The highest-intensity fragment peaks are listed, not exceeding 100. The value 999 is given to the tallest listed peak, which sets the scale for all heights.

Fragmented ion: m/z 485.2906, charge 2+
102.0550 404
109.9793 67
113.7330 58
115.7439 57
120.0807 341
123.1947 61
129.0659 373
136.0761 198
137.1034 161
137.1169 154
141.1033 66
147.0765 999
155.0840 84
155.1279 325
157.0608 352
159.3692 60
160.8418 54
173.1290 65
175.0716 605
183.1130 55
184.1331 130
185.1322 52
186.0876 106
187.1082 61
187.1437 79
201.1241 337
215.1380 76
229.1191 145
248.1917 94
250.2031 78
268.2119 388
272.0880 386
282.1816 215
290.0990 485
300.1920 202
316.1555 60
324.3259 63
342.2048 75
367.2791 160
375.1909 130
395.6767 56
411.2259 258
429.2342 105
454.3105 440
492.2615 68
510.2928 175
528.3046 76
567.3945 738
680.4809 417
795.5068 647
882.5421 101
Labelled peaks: 137.1169 (y1-18), 147.0765 (a2), 155.1279 (y1), 157.0608 (b2-18), 173.1290 (int. LS-28), 175.0716 (b2), 183.1130 (int. LS-18), 187.1082 (int. SV), 201.1241 (int. LS), 229.1191 (int. DI), 250.2031 (y2-18), 268.2119 (y2), 272.0880 (b3-18), 282.1816 (int. LSV-18), 290.0990 (b3), 300.1920 (int. LSV), 342.2048 (int. DIL), 367.2791 (y3), 429.2342 (int. SDIL), 454.3105 (y4), 567.3945 (y5), 680.4809 (y6), 795.5068 (y7), 882.5421 (y8)
Peptide: SSDILSVLK(+8)
Estimated confidence: 0.99
Error: +3.4 ppm
Share of listed intensity explained: 69%
Backbone bonds with an ion: 8 of 8
Neutral mass: 968.567 Da
Residues whose order the peaks leave open: none

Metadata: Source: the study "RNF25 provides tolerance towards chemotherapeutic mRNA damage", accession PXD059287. The biological material was derived from Homo sapiens. Experimental condition: strain: HAP1; material: cells; dose: 5 µM; time: 4 hours; extract: diGly (ubiquitin remnant) peptide enrichment. Proteins were subjected to digestion with trypsin. Spectra were recorded on Q Exactive Plus using HCD fragmentation.